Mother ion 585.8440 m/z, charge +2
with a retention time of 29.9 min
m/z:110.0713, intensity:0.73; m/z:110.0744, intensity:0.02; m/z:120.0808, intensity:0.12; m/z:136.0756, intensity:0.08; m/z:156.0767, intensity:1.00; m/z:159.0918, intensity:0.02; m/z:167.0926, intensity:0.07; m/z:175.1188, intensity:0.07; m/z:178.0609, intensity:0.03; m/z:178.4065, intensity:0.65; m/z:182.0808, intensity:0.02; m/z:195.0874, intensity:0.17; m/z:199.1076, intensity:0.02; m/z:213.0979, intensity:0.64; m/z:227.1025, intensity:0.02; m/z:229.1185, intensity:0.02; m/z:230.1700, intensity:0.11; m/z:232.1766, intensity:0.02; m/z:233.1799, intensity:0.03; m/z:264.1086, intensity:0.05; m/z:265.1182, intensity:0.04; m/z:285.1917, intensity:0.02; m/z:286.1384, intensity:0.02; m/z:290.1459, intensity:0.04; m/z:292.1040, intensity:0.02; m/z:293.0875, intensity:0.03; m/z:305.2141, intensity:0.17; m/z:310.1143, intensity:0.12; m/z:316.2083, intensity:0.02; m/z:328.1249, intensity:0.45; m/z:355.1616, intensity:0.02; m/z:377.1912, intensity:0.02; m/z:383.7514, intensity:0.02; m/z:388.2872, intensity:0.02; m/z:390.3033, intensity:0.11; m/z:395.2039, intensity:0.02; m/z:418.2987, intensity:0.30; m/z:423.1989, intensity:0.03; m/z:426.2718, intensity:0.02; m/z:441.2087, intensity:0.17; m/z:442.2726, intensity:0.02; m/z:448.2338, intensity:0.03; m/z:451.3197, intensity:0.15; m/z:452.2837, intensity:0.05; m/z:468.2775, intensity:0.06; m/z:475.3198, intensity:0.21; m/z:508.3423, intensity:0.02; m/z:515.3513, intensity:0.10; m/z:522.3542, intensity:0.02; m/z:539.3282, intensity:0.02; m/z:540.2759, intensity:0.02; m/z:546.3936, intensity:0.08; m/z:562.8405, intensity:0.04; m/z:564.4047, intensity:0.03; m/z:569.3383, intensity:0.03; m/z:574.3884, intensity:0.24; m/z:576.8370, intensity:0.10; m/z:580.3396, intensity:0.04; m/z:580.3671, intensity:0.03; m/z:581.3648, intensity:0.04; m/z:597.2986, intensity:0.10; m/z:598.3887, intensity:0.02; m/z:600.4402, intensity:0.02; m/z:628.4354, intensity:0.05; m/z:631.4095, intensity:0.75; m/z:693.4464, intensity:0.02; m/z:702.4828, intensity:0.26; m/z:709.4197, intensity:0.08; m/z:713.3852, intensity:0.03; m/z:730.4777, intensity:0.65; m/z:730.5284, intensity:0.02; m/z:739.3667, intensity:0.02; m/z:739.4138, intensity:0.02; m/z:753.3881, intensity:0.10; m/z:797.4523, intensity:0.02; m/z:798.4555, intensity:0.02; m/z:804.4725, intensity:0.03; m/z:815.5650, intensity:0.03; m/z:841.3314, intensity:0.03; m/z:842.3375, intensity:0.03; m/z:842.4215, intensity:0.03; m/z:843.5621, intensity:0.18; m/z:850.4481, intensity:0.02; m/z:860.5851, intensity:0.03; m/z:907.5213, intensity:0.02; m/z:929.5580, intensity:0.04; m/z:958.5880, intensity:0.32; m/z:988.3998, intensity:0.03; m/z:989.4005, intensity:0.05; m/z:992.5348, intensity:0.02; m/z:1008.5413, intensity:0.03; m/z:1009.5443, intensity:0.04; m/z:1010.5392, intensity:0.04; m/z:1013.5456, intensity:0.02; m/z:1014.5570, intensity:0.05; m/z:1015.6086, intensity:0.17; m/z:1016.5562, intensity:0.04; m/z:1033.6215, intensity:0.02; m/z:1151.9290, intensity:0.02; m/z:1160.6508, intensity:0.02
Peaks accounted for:
y_1: 156.0767
y_2: 213.0979
y_3: 328.1249
y_4: 441.2087
y_5: 540.2759
y_6: 597.2986
y_8: 753.3881
b_1: 418.2987
b_2: 475.3198
b_3: 574.3884
b_4: 631.4095
b_5: 730.4777
b_6: 843.5621
b_7: 958.5880
b_8: 1015.6086
y_2-H2O: 195.0874
y_3-H2O: 310.1143
y_4-H2O: 423.1989
y_6-H2O^2+: 290.1459
a_1: 390.3033
a_3: 546.3936
a_5: 702.4828
a_6: 815.5650
parent-H2O^2+: 576.8370
int ID: 229.1185
int IDG: 286.1384
immonium H: 110.0713
tag ion: 305.2141
Sequence: [TMTpro]-IGVGVIDGH
Confidence: near certain
Formula: C46[13C]7H88N12[15N]2O15
Monoisotopic mass: 1169.6729 Da
Precursor mass error: +0.5 ppm
Bond coverage: 8 of 8
Protein: Kelch-like ECH-associated protein 1 (KEAP1, Q14145)
Location: 416-424
Protein's organism: Homo sapiens
Precursor neutral mass: 1169.673 Da
Specificity: one end was not made by the enzyme

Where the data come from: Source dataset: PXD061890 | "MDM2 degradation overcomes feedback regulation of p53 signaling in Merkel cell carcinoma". Material from Homo sapiens was analysed. Cells lysed in 8 M urea/EPPS, reduced (TCEP), alkylated (iodoacetamide), methanol-chloroform precipitated, trypsin digested, TMT labelled and fractionated; analysed on Orbitrap Fusion Lumos. Digest: trypsin. Data were collected with HCD fragmentation on Orbitrap Fusion Lumos.